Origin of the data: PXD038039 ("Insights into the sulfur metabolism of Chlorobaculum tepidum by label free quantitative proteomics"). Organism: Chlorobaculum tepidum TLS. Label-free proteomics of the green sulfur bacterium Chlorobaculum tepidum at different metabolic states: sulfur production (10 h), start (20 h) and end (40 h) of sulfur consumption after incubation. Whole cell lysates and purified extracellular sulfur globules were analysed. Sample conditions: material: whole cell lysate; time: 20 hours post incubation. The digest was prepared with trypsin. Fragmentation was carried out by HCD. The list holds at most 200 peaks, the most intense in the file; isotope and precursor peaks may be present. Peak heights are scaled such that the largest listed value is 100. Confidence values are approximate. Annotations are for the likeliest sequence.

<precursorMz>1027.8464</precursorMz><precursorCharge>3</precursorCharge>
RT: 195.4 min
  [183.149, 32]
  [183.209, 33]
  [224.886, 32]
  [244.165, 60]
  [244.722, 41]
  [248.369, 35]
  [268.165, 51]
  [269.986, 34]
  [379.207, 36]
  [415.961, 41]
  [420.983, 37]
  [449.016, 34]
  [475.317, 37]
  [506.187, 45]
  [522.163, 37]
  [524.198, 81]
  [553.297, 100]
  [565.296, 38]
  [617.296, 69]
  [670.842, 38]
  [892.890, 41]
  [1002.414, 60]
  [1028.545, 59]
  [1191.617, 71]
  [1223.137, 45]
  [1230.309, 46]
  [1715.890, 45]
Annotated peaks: 244.165 -> y2; 268.165 -> internal PGL; 506.187 -> b5-H2O; 524.198 -> b5; 553.297 -> y5-CH4SO; 617.296 -> y5; 1223.137 -> y22^2+
Top candidate: (pyro)-QEEPGLASALTDLLAGRFPESWLPEM(ox)PK, toss-up